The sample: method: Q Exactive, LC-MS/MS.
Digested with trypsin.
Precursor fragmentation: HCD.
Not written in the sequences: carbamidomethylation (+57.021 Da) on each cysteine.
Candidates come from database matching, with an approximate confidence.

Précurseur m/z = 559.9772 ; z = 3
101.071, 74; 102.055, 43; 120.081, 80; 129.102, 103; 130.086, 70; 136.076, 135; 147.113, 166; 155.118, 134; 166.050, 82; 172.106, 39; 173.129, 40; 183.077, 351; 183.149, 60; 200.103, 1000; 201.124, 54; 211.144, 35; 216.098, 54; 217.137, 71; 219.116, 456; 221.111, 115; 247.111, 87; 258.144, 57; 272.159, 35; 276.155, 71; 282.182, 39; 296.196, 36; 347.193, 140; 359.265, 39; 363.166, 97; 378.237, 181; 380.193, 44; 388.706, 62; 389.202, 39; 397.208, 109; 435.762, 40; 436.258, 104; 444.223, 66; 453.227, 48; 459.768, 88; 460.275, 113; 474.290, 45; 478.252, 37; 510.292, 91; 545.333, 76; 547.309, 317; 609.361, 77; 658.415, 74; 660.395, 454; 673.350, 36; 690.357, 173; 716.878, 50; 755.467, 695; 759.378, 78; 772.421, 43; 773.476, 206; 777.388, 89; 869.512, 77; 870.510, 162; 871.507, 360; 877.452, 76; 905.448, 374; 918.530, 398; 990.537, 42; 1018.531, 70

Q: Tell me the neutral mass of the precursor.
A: (m/z − 1.00728) × 3 = 1676.910 Da.

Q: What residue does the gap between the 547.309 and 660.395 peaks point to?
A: With a residue mass of 113.084, leucine or isoleucine (L/I) matches the gap of 113.086.

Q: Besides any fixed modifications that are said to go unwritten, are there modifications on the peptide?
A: No, there is none to report.

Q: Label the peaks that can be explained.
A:
ion	m/z
imm Q	101.071
imm E	102.055
imm F	120.081
y1-18	129.102
y1-17	130.086
y1	147.113
LS-28 internal	173.129
LS internal	201.124
SQ internal	216.098
y2-18	258.144
b5-18^2	272.159
y2	276.155
y3	347.193
y7-18^2	378.237
b7-18^2	380.193
b7^2	389.202
b8-18^2	444.223
b8^2	453.227
y4	460.275
y5	547.309
y6	660.395
b6	690.357
y7-18	755.467
b7-18	759.378
y7	773.476
b7	777.388
a8	877.452
b8	905.448
a9	990.537
b9	1018.531

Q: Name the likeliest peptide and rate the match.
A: VFRASESQILSIAEK, high

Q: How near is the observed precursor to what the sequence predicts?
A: From the calculated m/z, 559.9772, an error of 0.0 ppm follows.